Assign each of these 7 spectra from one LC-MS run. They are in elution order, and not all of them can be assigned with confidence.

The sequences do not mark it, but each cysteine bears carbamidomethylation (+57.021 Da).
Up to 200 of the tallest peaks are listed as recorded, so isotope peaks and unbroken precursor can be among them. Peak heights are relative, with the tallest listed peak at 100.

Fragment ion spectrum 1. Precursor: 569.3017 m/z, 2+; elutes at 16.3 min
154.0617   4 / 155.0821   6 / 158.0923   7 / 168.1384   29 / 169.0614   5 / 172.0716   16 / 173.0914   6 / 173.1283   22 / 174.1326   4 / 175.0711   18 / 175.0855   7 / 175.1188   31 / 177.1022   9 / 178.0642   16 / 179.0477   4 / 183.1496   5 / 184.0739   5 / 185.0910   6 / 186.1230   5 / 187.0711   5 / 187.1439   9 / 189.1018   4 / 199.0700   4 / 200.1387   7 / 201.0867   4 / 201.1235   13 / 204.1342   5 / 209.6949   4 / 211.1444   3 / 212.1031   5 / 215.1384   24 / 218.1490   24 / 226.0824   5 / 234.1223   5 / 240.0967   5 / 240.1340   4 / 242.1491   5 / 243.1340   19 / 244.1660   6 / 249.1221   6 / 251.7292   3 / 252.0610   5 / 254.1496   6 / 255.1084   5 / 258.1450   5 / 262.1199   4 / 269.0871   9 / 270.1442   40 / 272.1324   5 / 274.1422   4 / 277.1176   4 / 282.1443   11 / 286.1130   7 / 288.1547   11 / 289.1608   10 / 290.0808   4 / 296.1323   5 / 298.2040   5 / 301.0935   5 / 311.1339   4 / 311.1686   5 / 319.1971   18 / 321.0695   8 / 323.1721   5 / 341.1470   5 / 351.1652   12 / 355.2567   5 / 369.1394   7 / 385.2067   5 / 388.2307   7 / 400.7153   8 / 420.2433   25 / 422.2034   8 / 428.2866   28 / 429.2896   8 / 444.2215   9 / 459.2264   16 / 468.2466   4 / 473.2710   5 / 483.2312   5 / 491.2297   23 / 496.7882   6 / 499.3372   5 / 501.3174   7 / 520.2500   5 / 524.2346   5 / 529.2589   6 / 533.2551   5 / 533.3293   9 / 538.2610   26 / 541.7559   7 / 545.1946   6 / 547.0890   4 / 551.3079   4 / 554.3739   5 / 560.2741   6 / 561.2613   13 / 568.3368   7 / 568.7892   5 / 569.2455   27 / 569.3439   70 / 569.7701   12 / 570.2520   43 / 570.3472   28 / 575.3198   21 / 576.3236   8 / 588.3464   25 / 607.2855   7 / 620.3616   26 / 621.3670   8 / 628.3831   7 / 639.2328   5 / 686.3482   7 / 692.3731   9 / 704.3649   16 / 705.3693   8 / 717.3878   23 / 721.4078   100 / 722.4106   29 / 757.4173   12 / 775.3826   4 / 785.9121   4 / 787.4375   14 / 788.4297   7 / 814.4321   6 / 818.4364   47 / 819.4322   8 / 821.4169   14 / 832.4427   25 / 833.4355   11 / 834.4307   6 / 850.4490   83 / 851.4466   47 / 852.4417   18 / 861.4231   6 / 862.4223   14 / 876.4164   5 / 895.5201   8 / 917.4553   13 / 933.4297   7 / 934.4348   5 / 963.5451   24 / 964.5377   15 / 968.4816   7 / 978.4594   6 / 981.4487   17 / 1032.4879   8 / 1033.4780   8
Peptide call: unidentified

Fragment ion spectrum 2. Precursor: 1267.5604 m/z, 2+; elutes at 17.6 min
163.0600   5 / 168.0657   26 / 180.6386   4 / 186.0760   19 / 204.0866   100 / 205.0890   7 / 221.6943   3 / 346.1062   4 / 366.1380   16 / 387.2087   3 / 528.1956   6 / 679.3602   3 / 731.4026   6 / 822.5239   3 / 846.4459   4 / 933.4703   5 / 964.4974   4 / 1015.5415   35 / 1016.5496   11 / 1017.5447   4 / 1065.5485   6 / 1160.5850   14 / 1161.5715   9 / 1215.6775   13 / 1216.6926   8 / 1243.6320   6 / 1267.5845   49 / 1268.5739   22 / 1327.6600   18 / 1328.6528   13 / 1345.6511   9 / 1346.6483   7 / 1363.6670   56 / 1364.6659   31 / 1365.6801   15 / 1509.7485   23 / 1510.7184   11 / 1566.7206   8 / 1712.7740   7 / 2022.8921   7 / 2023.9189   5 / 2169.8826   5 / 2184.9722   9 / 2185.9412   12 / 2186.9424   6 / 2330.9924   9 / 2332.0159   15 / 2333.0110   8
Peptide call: no confident match

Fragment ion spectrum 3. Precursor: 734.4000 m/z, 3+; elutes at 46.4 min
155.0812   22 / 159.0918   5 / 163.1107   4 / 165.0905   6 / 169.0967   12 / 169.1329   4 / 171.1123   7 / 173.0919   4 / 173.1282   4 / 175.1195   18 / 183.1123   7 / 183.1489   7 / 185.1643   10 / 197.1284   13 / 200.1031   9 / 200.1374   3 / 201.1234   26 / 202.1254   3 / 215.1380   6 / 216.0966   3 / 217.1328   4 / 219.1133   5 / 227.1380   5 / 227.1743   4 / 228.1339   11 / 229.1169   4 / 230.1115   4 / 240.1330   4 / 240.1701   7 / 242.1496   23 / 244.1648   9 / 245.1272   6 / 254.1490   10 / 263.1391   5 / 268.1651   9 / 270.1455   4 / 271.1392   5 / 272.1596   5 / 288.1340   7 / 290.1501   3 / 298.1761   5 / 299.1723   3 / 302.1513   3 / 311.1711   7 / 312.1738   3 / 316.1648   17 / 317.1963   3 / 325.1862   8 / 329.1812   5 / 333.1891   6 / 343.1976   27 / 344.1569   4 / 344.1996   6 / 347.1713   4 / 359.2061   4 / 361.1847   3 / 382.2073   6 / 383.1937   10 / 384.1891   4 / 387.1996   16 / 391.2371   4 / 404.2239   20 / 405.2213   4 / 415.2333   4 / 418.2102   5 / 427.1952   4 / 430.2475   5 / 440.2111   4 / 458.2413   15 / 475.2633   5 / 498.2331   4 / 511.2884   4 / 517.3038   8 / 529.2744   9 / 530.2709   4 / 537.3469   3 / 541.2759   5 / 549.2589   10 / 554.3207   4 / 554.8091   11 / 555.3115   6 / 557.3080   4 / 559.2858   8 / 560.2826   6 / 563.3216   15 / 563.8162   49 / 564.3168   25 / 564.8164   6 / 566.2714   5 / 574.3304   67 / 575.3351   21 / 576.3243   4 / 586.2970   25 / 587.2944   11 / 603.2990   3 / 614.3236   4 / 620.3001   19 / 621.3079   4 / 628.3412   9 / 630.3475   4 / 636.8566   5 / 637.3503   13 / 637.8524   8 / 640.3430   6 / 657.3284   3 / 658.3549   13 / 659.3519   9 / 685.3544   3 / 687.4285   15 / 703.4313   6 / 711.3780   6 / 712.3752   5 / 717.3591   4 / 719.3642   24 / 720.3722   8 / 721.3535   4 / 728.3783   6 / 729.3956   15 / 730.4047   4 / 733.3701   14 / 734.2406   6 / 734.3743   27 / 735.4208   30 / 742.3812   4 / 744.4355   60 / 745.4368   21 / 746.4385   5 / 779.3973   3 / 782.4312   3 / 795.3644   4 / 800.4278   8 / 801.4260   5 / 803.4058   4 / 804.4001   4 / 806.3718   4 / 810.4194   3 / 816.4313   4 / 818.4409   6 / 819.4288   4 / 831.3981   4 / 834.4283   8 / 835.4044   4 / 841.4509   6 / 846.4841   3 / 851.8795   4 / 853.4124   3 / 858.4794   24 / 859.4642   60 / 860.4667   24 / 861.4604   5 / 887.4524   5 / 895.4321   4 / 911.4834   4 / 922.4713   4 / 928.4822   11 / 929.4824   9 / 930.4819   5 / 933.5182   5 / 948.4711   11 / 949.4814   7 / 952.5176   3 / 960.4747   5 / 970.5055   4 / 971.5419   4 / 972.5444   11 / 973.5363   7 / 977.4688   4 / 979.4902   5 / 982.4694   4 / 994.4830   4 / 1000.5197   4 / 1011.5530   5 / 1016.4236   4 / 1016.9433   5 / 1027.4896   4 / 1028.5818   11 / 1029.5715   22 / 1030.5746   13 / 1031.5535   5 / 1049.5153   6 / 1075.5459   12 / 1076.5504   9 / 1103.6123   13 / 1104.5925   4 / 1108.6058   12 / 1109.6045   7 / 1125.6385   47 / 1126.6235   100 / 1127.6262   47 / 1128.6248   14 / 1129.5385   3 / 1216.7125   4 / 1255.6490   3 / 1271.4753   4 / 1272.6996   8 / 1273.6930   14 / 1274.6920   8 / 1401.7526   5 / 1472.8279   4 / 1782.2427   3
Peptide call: unassigned
Seems to contain ions of: AAVTPAFAAQFPGLNGLGLSAAR, 3+, precursor 734.07. Ions: y1 at 175.1195, b3 at 242.1496, b4 at 343.1976, y4 at 404.2239, b6 at 511.2884, y6 at 574.3304, b7 at 658.3549, b8 at 729.3956, y8 at 744.4355, b9 at 800.4278, y9 at 858.4794, b10 at 928.4822, y11 at 1028.5818, y12 at 1125.6385, y13 at 1272.6996

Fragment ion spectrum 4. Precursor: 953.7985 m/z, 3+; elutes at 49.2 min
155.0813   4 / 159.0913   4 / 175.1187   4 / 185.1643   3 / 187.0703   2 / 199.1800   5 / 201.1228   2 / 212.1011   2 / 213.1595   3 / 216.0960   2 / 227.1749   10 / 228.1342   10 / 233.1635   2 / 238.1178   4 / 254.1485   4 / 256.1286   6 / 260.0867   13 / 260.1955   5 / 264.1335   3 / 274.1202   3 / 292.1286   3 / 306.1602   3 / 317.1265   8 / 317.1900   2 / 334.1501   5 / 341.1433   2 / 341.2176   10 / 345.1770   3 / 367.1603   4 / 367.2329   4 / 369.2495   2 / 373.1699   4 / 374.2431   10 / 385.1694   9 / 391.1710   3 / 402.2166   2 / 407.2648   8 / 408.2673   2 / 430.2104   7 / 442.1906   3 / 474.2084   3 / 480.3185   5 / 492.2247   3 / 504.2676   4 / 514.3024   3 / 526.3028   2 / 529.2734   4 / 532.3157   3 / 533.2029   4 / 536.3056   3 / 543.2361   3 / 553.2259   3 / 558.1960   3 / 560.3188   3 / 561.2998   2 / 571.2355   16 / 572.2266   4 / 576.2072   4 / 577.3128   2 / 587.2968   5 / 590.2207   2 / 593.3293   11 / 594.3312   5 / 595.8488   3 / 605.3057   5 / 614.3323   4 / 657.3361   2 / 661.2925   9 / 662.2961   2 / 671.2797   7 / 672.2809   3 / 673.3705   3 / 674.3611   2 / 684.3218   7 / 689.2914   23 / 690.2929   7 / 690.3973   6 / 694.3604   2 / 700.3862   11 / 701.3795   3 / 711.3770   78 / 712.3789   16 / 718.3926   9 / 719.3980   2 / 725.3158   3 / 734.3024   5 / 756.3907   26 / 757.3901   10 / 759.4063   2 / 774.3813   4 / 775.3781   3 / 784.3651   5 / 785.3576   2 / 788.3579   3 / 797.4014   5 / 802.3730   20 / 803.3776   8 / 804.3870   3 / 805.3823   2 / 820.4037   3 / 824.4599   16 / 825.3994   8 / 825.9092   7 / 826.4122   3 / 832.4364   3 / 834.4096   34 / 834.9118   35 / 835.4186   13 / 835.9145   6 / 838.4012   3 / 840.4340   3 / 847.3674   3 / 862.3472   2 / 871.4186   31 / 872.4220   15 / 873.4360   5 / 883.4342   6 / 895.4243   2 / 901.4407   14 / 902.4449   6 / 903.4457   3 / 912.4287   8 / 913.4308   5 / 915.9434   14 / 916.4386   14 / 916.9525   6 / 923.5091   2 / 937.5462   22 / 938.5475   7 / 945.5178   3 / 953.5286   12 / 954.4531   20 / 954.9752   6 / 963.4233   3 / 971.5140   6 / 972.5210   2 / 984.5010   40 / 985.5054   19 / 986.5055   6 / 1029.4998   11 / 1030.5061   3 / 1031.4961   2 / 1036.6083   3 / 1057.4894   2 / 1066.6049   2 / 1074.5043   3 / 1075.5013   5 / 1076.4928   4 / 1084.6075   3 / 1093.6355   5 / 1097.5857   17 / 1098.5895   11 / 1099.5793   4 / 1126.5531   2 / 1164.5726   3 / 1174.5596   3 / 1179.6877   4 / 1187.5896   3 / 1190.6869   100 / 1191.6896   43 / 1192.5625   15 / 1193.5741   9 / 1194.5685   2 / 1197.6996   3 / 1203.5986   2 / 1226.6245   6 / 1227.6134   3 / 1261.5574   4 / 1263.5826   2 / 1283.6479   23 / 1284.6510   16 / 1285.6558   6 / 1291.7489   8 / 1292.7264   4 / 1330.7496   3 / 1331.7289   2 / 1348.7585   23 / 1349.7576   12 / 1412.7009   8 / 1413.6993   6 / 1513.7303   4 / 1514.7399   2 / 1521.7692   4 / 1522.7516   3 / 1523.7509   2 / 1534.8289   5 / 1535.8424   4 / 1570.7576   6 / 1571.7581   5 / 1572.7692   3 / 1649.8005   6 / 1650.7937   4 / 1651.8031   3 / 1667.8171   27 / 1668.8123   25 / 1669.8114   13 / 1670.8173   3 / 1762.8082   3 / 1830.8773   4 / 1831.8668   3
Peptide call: no reliable match

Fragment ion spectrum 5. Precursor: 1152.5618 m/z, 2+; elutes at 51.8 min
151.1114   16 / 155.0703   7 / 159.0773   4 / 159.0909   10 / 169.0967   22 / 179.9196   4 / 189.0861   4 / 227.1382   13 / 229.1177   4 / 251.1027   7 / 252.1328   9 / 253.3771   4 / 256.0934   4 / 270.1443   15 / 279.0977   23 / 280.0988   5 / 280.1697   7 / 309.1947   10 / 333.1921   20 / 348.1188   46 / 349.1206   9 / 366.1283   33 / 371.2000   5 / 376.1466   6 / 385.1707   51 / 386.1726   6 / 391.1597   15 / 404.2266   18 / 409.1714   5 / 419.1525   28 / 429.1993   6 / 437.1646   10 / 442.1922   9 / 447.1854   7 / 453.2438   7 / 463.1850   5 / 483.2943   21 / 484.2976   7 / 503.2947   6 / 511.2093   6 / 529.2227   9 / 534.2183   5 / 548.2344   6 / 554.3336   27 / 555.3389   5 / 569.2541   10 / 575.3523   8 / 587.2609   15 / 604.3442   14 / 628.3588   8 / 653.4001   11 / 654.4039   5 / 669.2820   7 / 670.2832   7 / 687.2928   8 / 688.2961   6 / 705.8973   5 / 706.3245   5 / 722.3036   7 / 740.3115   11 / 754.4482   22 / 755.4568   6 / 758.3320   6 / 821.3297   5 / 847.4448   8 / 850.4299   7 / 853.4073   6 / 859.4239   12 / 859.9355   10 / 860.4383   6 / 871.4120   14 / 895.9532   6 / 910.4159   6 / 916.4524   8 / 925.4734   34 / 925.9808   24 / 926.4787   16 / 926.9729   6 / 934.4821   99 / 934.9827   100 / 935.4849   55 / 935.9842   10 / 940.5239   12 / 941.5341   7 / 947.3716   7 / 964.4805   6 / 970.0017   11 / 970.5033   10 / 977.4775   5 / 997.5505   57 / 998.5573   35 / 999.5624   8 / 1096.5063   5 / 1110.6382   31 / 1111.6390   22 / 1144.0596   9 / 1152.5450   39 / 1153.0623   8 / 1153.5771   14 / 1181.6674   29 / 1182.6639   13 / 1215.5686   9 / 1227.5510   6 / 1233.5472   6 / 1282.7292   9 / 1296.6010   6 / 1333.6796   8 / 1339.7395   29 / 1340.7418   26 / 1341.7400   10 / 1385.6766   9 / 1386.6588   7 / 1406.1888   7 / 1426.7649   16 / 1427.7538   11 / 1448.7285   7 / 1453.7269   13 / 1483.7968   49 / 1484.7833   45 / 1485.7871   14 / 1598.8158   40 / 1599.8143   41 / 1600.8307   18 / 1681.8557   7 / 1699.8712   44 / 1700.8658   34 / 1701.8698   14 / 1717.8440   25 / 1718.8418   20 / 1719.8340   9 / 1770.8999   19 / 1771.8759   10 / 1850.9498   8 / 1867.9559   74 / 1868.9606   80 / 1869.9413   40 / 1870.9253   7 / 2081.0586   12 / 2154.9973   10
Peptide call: unknown

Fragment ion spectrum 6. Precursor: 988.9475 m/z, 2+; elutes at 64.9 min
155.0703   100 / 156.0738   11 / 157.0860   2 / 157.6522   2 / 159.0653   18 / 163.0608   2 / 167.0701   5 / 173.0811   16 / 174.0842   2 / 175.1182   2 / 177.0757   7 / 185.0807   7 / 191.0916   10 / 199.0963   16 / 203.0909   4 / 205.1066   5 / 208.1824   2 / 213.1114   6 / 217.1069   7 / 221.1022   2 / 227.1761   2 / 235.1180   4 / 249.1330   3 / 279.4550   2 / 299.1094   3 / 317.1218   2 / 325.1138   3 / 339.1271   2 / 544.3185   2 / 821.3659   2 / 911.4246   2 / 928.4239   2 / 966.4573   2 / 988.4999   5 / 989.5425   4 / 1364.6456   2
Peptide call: not identified

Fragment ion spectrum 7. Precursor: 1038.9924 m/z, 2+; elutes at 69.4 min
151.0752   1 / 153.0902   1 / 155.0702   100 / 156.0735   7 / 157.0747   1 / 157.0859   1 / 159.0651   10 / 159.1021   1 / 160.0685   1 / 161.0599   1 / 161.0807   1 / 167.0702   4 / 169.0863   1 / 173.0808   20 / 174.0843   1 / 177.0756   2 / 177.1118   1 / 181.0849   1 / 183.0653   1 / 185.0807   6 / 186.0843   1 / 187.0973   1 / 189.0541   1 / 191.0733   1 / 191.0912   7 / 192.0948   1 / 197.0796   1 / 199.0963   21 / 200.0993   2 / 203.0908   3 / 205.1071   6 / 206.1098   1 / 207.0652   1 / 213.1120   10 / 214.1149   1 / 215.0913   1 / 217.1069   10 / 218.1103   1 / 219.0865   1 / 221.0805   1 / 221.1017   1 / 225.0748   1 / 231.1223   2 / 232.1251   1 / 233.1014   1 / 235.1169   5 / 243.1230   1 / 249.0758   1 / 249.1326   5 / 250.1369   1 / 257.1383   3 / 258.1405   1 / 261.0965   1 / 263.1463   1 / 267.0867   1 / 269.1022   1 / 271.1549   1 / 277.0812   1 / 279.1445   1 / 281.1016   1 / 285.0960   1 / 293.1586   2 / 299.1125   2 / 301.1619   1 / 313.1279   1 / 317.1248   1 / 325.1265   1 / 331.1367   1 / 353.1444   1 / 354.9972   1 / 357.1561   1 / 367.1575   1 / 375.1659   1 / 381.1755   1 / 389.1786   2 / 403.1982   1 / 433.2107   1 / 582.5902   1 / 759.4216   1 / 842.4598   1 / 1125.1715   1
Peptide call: no peptide assigned

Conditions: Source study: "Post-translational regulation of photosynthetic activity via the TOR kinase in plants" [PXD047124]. The sample was sourced from Nicotiana benthamiana. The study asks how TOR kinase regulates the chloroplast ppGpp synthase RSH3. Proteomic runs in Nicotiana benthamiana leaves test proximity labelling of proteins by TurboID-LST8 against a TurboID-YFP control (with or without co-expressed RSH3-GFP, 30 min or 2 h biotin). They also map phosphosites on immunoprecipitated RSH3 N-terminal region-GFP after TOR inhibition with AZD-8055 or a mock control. The sample: material: leaf; treatment: biotin labelling; extract: streptavidin enrichment of biotinylated proteins. Proteins were cut into peptides with trypsin. Tandem mass spectra were obtained on Q Exactive by means of HCD fragmentation.